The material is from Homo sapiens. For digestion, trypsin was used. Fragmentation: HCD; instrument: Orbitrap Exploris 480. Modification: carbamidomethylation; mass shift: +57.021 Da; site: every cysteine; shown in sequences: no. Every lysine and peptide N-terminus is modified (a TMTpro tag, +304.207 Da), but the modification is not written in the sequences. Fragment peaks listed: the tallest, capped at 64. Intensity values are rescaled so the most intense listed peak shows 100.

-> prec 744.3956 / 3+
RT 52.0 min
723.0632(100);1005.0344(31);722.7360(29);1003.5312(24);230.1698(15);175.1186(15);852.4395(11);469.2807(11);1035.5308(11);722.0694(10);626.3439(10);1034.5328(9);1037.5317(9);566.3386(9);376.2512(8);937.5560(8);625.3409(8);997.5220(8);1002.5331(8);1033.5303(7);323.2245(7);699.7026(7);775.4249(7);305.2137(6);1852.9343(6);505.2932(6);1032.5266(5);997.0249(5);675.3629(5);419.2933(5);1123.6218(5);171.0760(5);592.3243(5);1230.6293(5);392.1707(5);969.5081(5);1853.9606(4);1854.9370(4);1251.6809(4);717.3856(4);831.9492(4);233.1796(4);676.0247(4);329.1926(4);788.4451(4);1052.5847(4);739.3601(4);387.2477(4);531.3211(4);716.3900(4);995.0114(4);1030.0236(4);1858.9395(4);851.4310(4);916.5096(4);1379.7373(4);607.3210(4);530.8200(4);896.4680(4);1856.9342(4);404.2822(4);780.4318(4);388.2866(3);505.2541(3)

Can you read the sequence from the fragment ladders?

Precursor neutral mass is 2230.165 Da (m/z 744.3956, charge state 3+).

Start at 19.018 (water plus a proton) and follow the y series from the C-terminus:
y1 175.1186: +156.1008 = R
y3 392.1707: +217.0521 = a gap that may be C(+57.02) + G (this step gives no order)
y4 505.2541: +113.0834 = L/I
y5 937.5560: +432.3019 = K(+304.21)
y6 1052.5847: +115.0287 = D
y7 1123.6218: +71.0371 = A
y8 1251.6809: +128.0591 = Q
y9 1379.7373: +128.0564 = Q
From the last y ion to the whole peptide (MH+): 851.43 = an unread stretch

Starting from a proton (1.007), the b series reads from the N-terminus:
b1 376.2512: +375.2439 = A with the terminal +304.21
b2 505.2932: +129.0420 = E
b3 592.3243: +87.0311 = S
b4 739.3601: +147.0358 = M(+15.99)
b5 852.4395: +113.0794 = L/I

What the steps support is AESM(ox)LQQADKL[gap 217.0521]R; they leave the rest open. Mass does not tell L from I, so L stands for either.

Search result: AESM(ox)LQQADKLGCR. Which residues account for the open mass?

217.0521: GC(cam), 217.052 by calculation
Whole peptide: calculated 2230.170 Da, measured 2230.165.

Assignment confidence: confident
Matched peaks:
| m/z | ion |
|---|---|
| 175.1186 | y1 |
| 392.1707 | y3 |
| 505.2541 | y4 |
| 937.5560 | y5 |
| 469.2807 | y5^2 |
| 1052.5847 | y6 |
| 1123.6218 | y7 |
| 1251.6809 | y8 |
| 626.3439 | y8^2 |
| 1379.7373 | y9 |
| 376.2512 | b1 |
| 505.2932 | b2 |
| 592.3243 | b3 |
| 739.3601 | b4 |
| 852.4395 | b5 |
| 675.3629 | b4-64 |
| 788.4451 | b5-64 |
| 916.5096 | b6-64 |
| 1230.6293 | b9-64 |
| 723.0632 | parent-64^3 |
| 305.2137 | cleaved tag |